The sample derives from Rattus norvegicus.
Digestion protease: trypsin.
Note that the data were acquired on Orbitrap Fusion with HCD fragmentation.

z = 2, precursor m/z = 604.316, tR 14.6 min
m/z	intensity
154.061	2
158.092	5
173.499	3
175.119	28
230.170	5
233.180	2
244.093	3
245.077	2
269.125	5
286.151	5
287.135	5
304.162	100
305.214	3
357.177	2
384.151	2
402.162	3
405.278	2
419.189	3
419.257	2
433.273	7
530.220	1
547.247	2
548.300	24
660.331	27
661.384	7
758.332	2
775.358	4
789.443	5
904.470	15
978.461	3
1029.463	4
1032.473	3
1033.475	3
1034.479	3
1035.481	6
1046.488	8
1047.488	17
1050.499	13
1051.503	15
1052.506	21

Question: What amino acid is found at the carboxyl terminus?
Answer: Arginine, R.

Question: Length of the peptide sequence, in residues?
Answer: 7 residues long.

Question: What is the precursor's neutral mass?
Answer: That works out to 1206.617 Da: (m/z − 1.00728) × 2.

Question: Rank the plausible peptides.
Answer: (+304.21)-QDLQDER
Assignment confidence: high, 99%

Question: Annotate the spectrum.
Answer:
175.119	y1
304.162	y2
419.189	y3
547.247	y4
660.331	y5
775.358	y6
433.273	b1
548.300	b2
661.384	b3
789.443	b4
904.470	b5
158.092	y1-NH3
286.151	y2-H2O
287.135	y2-NH3
402.162	y3-NH3
530.220	y4-NH3
758.332	y6-NH3
405.278	a1
244.093	QD internal
245.077	DE internal
357.177	DLQ internal
305.214	cleaved tag

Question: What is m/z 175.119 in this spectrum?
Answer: You are looking at y1 at m/z 175.119, which corresponds to the last residue (R), charge 1+.